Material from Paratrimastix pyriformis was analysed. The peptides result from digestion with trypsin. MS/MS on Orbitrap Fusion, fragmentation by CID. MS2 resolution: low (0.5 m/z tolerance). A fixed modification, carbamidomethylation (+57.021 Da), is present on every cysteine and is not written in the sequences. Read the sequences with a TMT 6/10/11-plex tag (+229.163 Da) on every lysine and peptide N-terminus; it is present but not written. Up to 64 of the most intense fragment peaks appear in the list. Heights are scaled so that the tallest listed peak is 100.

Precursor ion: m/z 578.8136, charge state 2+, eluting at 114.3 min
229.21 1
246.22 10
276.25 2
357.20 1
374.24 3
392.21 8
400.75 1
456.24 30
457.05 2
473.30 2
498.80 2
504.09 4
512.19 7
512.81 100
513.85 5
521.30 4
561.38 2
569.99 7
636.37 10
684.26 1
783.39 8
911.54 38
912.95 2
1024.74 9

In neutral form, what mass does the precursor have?
1155.613 Da. Working: subtract the proton mass 1.00728 from the m/z, then multiply by 2.

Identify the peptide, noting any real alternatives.
AATYFQLN (confidence 99%)

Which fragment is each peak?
{"b6": 911.54, "b3-NH3 or b6++": 456.24, "b4": 636.37, "y2": 246.22, "b7": 1024.74, "b5": 783.39, "parent-H2O++": 569.99, "y4": 521.30, "y3": 374.24, "b3": 473.30, "y3-NH3": 357.20}

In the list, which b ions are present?
b3, b4, b5, b6 and b7.

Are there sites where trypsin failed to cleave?
Missed cleavages: none.

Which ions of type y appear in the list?
y2, y3 and y4.

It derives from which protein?
Stress-induced-phosphoprotein 1 (PAPYR_2912, A0ABQ8UND4), residues 52 to 59.